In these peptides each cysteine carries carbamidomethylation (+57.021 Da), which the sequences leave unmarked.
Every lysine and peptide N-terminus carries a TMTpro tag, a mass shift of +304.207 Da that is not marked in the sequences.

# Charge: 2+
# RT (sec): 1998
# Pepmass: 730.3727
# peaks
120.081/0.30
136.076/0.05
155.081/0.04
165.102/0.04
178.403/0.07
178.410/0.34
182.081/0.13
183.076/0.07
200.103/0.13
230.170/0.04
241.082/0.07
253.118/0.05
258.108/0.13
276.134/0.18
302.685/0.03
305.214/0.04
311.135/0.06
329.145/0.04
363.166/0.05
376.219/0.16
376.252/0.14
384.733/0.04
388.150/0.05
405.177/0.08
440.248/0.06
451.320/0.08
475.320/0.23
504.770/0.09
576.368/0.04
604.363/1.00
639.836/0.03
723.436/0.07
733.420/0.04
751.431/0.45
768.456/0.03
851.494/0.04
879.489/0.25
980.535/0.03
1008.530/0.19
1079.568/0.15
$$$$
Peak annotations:
182.081: y1 +Y
253.118: y2 +A
376.252: b1 +A
475.320: b2 +V
604.363: b3 +E
751.431: b4 +F
879.489: b5 +Q
1008.530: b6 +E
1079.568: b7 +A
363.166: y3-H2O
733.420: b4-H2O
576.368: a3
723.436: a4
851.494: a5
980.535: a6
200.103: AQ internal
258.108: QE internal
276.134: FQ internal
311.135: QEA-H2O internal
329.145: QEA internal
405.177: EFQ internal
120.081: imm F
136.076: imm Y
305.214: tag ion
Match: AVEFQEAQAY
Conf.: 0.99
Other contenders: n/a
Mods: only the fixed ones | Formula: C60[13C]7H99N13[15N]2O21 | Precursor mass error: -0.5 ppm | Explained intensity: 76% | Bonds covered: 9 of 9 | Observed mass: 1458.731 Da | Order not fixed by the main ion series: none

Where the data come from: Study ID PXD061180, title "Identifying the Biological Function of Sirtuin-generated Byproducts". Origin (species): Homo sapiens. Experimental condition: strain: HCT116; material: cell lysate; extract: soluble fraction after 48-58 °C heat gradient; multiplexed treatments: water control, O-acetyl-ADP-ribose, ADP-ribose, nicotinamide, NAD, AMP (1 mM each). Protease for the digest: trypsin. MS2 spectra: HCD, acquired on Orbitrap Fusion Lumos.